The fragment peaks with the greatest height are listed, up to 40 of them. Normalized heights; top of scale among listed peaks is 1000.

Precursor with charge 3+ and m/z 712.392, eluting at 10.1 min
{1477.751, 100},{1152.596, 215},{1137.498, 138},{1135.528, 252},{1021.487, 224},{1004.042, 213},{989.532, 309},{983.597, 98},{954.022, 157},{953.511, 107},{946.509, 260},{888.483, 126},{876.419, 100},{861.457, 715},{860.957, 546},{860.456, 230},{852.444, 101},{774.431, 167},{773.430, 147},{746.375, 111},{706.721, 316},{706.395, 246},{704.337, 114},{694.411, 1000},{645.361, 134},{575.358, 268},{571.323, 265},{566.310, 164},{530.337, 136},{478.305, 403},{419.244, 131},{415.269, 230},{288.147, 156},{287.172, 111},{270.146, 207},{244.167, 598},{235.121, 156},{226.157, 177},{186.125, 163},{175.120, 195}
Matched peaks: 244.167 [y2], 530.337 [y5], 645.361 [y6], 888.483 [y8], 989.532 [y9], 1152.596 [y10], 860.957 [y15²⁺], 953.511 [y17²⁺], 1004.042 [y18²⁺], 287.172 [b3], 415.269 [b4], 946.509 [b17²⁺], 226.157 [y2-H2O], 852.444 [y15-NH3²⁺], 270.146 [b3-NH3], 706.395 [p-H2O³⁺], 706.721 [p-NH3³⁺], 186.125 [internal-GK], 861.457 [y15²⁺+i]
Assignment: KTGKPMINLYTDKDTGKPK
Estimated probability: 0.99
PTMs: none
Intensity explained: 52%
Bond coverage: 10 of 18
From protein: TATA-binding protein-associated factor 2N (TAF15, Q92804)
Order not fixed by the main ion series: P5-L9, D12-K13, T15-K17, P18-K19

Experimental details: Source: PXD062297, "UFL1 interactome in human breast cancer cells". The sample was taken from Homo sapiens. Experimental condition: strain: MDA-MB-231; material: cells; genotype: stable expression of Flag-UFL1; treatment: MG132; anti-Flag pull-down of Flag-UFL1; time: 6 h MG132; extract: anti-Flag immunoprecipitate, in-gel tryptic digest. Peptides were generated by digestion with trypsin. For these measurements the instrument was Q Exactive and fragmentation was done by HCD.